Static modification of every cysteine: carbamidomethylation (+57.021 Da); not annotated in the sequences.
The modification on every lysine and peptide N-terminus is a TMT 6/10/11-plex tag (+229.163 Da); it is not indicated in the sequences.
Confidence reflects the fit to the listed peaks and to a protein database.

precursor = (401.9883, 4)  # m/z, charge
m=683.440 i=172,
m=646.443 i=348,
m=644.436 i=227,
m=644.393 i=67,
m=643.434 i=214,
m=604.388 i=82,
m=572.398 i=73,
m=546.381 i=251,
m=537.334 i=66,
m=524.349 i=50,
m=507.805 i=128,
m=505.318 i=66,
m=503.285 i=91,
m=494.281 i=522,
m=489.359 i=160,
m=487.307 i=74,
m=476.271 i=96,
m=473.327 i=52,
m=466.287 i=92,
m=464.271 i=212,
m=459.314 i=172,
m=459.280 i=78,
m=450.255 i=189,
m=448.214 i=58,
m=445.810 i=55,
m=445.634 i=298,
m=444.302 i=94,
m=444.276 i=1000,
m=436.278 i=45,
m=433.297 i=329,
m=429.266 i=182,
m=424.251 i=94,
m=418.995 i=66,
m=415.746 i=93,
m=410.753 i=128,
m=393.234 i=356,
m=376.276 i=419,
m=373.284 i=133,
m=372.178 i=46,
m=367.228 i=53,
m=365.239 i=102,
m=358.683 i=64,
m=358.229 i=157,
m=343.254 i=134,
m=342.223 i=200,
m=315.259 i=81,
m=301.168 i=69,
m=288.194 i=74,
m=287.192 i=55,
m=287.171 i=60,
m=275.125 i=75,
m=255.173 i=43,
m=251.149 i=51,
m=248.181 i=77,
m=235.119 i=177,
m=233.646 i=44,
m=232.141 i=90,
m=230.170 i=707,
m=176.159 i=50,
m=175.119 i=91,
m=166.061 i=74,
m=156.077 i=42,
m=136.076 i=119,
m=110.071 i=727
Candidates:
1) YTPPPHHLGK	0.99
Mods: only the fixed ones | Cleavages seen: 9 of 9 | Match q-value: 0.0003 | Measured neutral mass: 1603.924 Da
Explained peaks:
110.07  immonium H
136.08  immonium Y
230.17  tag ion
342.22  y4 2+
365.24  a1
372.18  internal PHH
376.28  y1
393.23  b1
410.75  y5 2+
433.30  y2
459.28  y6 2+
466.29  a2
476.27  b2-H2O
494.28  b2
507.81  y7 2+
546.38  y3
683.44  y4

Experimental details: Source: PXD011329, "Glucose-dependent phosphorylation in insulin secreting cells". Sample species: Rattus norvegicus. Sample details: strain: INS-1E; material: cell lysate; medium: Krebs-Ringer bicarbonate HEPES buffer; multiplexed conditions: high glucose 16.7 mM and low glucose 2.5 mM at 5, 30 and 60 min. Proteolysis was carried out with trypsin. Instrument for these spectra: LTQ Orbitrap Elite.